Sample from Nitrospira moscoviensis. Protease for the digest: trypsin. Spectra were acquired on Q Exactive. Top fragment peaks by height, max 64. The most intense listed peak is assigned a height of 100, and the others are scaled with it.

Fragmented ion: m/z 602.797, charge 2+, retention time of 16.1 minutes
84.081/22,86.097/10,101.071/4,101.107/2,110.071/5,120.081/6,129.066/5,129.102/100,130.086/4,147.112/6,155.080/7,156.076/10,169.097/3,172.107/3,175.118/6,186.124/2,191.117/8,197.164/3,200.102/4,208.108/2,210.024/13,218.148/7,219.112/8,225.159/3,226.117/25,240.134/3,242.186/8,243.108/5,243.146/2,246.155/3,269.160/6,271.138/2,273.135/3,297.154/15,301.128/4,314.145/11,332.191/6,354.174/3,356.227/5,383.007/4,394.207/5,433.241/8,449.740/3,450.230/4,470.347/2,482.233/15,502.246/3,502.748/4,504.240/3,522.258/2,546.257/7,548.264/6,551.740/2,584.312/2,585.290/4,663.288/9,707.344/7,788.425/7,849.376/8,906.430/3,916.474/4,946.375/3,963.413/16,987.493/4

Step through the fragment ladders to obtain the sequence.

Precursor neutral mass is 1203.579 Da (m/z 602.797, charge state 2+).

y series, C-terminal residue first, counted from water plus a proton (19.018):
y1 147.112: +128.094 = K
y2 218.148: +71.036 = A
y3 332.191: +114.043 = N
y4 433.241: +101.050 = T
y5 548.264: +115.023 = D
y6 663.288: +115.024 = D
y7 849.376: +186.088 = W
y8 963.413: +114.037 = N
Mass difference, last y ion to MH+: 241.17 = perhaps K + L/I (order unknown)

b ladder (N-terminus first), start = proton (1.007):
b2 242.186: +241.179 = perhaps K + L/I (order unknown)
b3 356.227: +114.041 = N

Putting the steps together: [241.179]NWDDTNAK. This is not a full sequence.

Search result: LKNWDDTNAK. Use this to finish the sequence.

LK weighs 241.179, for the gap of 241.179.
Total: 1203.588 Da calculated, 1203.579 Da from the precursor.

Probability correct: 0.99
Annotation: y1 at 147.11, y2 at 218.15, y3 at 332.19, y4 at 433.24, y5 at 548.26, y6 at 663.29, y7 at 849.38, y8 at 963.41, y9^2+ at 546.26, b2 at 242.19, b3 at 356.23, y1-18 at 129.10, y1-17 at 130.09, y8-17 at 946.38, b2-17 at 225.16, K-17 immonium at 84.08, L/I immonium at 86.10, K immonium at 101.11